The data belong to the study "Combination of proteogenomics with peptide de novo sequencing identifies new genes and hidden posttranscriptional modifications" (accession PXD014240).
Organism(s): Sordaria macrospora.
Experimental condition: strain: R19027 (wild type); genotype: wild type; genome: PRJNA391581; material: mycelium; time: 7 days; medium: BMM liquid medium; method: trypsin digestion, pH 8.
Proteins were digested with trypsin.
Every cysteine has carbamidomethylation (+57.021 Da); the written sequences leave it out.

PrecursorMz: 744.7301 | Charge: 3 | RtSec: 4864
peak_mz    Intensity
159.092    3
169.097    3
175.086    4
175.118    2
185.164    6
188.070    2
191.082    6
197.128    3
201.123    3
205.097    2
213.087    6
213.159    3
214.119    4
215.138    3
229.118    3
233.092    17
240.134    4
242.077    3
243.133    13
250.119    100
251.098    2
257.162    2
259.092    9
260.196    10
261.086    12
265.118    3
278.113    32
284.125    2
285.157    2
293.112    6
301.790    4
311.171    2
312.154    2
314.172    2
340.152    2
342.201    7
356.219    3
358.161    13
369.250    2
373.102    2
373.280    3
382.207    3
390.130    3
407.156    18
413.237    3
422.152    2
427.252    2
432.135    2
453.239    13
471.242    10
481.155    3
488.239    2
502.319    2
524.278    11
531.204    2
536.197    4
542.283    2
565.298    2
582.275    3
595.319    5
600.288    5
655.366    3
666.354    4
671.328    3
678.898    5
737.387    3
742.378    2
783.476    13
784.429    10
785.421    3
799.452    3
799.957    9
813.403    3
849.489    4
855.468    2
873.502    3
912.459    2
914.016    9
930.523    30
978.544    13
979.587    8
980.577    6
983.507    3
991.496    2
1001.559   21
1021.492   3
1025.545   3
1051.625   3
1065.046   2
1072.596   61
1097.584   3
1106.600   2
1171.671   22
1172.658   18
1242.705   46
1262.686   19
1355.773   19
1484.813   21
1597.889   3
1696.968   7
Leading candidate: NYEEVIEIAVAAGKNEELIK (99%)
Modified residues: none
Formula: C99H162N24O34
Theoretical neutral mass: 2231.1685 Da
Precursor error: -0.0 ppm
Matched intensity: 64%
Cleavages seen: 15 of 19
Protein's organism: Sordaria macrospora
Peak assignments: 260.196 (y2 +IK) | 373.280 (y3 +L) | 502.319 (y4 +E) | 873.502 (y7 +KNE) | 930.523 (y8 +G) | 1001.559 (y9 +A) | 1072.596 (y10 +A) | 1171.671 (y11 +V) | 1242.705 (y12 +A) | 1355.773 (y13 +I) | 1484.813 (y14 +E) | 1597.889 (y15 +I) | 799.452 (y15^2) | 1696.968 (y16 +V) | 278.113 (b2 +NY) | 407.156 (b3 +E) | 536.197 (b4 +E) | 261.086 (b2-NH3) | 390.130 (b3-NH3) | 250.119 (a2) | 185.164 (int VI-CO) | 201.123 (int EV-CO) | 213.159 (int VI) | 215.138 (int IE-CO) | 229.118 (int EV) | 243.133 (int IE) | 257.162 (int AGK) | 259.092 (int EE) | 265.118 (int YE-CO) | 293.112 (int YE) | 314.172 (int EIA) | 340.152 (int EEV-H2O) | 342.201 (int EVI) | 356.219 (int IEI) | 358.161 (int EEV) | 413.237 (int EIAV) | 422.152 (int YEE) | 427.252 (int IEIA) | 471.242 (int EEVI)